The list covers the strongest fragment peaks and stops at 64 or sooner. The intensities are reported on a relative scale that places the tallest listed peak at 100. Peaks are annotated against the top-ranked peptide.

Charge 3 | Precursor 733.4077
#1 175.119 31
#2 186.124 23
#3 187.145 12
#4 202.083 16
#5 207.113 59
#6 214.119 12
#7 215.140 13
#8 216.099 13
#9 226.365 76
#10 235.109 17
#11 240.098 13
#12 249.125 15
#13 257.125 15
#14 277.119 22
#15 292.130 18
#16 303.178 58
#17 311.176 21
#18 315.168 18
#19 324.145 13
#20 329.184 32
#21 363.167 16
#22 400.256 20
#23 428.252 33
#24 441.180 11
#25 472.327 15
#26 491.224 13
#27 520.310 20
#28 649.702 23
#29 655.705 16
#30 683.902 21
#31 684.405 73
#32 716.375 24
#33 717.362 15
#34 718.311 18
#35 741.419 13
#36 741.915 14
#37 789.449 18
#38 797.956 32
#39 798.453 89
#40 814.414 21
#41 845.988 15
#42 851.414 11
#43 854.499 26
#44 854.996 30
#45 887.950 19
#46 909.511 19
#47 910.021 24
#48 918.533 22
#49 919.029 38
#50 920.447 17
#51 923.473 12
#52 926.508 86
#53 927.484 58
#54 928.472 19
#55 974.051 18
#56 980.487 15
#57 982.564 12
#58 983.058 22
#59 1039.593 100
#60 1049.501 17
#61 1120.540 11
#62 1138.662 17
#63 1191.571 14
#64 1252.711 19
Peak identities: 175.12 is y1; 520.31 is y8++; 683.90 is y11++; 741.42 is y12++; 797.96 is y13++; 854.50 is y14++; 918.53 is y15++; 982.56 is y16++; 235.11 is b2; 363.17 is b3; 491.22 is b4; 789.45 is y13-NH3++; 845.99 is y14-NH3++; 909.51 is y15-H2O++; 910.02 is y15-NH3++; 974.05 is y16-NH3++; 814.41 is b7-H2O; 207.11 is a2; 741.92 is y12++ M+1; 855.00 is y14++ M+1; 919.03 is y15++ M+1; 983.06 is y16++ M+1
Likeliest peptide: AYQQILDVLDENRRPVLR
Reliability: highly likely, 90%
Not ruled out: none close
Explained intensity: 30%; Bonds covered: 8 of 17; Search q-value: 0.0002; Taxon: Homo sapiens
Looks chimeric with: FEAAETLEEAAMR, charge 2, m/z 734.34; its peaks: 277.12 is b2; 920.45 is y8; 1049.50 is y9; 1120.54 is y10; 1191.57 is y11

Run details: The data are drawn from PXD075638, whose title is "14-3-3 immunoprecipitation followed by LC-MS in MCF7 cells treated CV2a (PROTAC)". Sample: Homo sapiens. Proteolytic enzyme: trypsin. Instrument used: Orbitrap Exploris 480. Fragmentation used: HCD.